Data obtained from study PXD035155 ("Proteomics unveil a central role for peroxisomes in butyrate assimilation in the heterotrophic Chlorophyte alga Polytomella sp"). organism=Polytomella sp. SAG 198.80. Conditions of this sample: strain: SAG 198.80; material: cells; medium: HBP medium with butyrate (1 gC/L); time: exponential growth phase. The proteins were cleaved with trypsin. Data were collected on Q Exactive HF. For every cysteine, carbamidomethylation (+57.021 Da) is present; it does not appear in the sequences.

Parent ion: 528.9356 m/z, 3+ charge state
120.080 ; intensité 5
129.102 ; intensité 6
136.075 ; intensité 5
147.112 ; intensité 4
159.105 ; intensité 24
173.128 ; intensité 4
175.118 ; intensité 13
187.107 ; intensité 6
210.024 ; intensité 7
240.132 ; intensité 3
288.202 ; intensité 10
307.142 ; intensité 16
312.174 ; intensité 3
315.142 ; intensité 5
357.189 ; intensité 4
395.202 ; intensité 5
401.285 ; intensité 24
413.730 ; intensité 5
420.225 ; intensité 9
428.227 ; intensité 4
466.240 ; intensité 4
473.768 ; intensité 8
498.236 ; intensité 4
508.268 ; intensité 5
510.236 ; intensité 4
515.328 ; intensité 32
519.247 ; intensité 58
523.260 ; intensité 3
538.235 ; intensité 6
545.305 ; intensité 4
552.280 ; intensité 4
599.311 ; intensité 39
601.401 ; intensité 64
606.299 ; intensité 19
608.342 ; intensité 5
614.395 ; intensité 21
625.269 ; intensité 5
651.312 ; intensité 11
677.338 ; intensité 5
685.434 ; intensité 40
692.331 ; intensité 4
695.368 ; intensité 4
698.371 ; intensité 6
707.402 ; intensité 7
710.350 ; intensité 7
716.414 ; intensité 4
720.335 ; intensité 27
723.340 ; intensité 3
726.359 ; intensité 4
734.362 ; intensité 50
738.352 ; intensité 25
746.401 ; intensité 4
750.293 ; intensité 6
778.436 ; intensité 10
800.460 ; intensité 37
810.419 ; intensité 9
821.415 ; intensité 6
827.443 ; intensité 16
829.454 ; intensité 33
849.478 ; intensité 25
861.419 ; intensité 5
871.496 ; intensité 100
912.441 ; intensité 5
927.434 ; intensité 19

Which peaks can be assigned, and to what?
147.112 → y1+ +K
307.142 → y2+ +C
420.225 → y3+ +L
606.299 → y4+ +W
677.338 → y5+ +A
734.362 → y6+ +G
395.202 → b4+
466.240 → b5+ +A
523.260 → b6+ +G
651.312 → b7+ +Q
738.352 → b8+ +S
129.102 → y1-H2O+
240.132 → b3-H2O+
720.335 → b8-H2O+
173.128 → a2+
710.350 → a8+
315.142 → int(GAW)
428.227 → int(LGAW)

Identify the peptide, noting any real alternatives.
  LSGHAGQSLGAWLCK (99%)

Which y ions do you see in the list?
y1, y2, y3, y4, y5 and y6.

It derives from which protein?
Glutamine amidotransferase type-2 domain-containing protein (PPAR00522_LOCUS19650, A0A7S0VRE8, Polytomella parva), residues 1415 to 1429; number of other genes with the same peptide: 2.

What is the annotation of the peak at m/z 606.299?
That peak, m/z 606.299, is y4+: the last 4 residues (WLCK), charge 1+.